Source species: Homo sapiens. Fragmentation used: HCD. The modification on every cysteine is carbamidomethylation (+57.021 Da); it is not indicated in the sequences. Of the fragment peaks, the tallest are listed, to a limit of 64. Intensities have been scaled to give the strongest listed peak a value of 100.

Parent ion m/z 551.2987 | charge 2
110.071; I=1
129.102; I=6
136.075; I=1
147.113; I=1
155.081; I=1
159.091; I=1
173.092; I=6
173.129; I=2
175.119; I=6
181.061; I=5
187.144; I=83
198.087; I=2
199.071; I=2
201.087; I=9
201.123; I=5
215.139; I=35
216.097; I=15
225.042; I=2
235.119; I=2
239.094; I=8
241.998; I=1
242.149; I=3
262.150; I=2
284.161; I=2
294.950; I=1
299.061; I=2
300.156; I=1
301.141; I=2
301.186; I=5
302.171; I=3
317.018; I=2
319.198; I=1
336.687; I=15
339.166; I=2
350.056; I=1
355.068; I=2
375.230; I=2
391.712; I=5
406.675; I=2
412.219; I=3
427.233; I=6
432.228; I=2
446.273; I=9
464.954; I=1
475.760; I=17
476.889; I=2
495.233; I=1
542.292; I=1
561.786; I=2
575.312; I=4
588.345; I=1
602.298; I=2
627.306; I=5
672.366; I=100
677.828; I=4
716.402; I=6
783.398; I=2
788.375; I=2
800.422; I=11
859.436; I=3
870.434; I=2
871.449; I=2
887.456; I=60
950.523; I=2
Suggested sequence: TLSQPEALSR
Estimated probability: 0.99
Not ruled out: none in contention
PTMs: none
Chemical formula: C46H80N14O17
Intensity explained: 77%
Bonds covered: 8 of 9
Protein match: N-terminal EF-hand calcium-binding protein 2 (NECAB2, Q7Z6G3)
Protein's organism: Homo sapiens
Neutral mass: 1100.583 Da
Order not shown by the fragments: T1-L2
What each peak is:
- 672.366: y_6
- 187.144: a_2
- 887.456: y_8
- 215.139: b_2
- 216.097: internal SQ
- 336.687: y_6^2+
- 800.422: y_7
- 201.087: internal EA
- 446.273: y_4
- 175.119: y_1
- 173.092: internal EA-28
- 391.712: y_7-18^2+
- 201.123: internal LS
- 575.312: y_5
- 412.219: b_4-18
- 302.171: b_3
- 870.434: y_8-17
- 262.150: y_2
- 173.129: internal LS-28
- 198.087: internal SQ-18
- 284.161: b_3-18
- 783.398: y_7-17
- 375.230: y_3
- 542.292: precursor-18^2+